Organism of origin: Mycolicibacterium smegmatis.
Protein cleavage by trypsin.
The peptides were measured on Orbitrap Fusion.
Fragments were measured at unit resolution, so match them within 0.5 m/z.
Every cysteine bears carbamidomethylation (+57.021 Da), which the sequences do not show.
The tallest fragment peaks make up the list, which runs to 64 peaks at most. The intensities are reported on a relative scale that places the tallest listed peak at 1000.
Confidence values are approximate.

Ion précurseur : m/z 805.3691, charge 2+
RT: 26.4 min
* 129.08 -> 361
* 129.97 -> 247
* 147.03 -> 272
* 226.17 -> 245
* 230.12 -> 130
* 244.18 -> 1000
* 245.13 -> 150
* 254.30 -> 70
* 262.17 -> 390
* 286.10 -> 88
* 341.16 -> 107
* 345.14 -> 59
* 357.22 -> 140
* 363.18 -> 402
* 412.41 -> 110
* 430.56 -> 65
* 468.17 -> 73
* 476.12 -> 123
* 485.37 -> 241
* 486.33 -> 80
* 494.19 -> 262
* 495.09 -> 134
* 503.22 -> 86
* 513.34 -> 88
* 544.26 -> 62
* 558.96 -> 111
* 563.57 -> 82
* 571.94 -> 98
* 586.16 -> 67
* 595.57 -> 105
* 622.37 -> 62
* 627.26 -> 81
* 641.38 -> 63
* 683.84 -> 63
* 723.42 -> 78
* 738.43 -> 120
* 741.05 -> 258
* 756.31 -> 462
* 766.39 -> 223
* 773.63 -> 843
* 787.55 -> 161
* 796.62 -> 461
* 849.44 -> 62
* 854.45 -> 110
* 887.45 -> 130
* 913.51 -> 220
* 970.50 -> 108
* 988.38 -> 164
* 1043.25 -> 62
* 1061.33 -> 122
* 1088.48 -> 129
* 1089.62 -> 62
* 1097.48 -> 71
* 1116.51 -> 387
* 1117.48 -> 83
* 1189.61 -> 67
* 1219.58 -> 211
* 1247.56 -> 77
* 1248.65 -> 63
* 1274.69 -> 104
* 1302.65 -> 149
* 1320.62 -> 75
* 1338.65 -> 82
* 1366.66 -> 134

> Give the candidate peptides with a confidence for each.
- ERVQGADMTQMTDK | 0.99

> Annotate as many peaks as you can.
147.03: y1
262.17: y2
363.18: y3
494.19: y4
622.37: y5
723.42: y6
854.45: y7
1097.48: y10
741.05: y13^2+
286.10: b2
513.34: b4
641.38: b6
756.31: b7
887.45: b8
988.38: b9
1116.51: b10
558.96: b10^2+
1247.56: b11
129.08: y1-18
345.14: y3-18
970.50: b9-18
357.22: a3
1088.48: a10
1320.62: a12
476.12: y4-18 or y8-18^2+
485.37: y8^2+ or a4
796.62: prec-18^2+
1117.48: b10 13C
1248.65: b11 13C

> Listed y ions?
y1, y2, y3, y4, y5, y6, y7, y10 and y13.

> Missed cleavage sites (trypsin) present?
1, on the C-terminal side of R2.

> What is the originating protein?
Broad-specificity linear acyl-CoA dehydrogenase FadE5 (fadE5, Q3L887), residues 325 to 338.

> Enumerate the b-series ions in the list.
b2, b4, b6, b7, b8, b9, b10 and b11.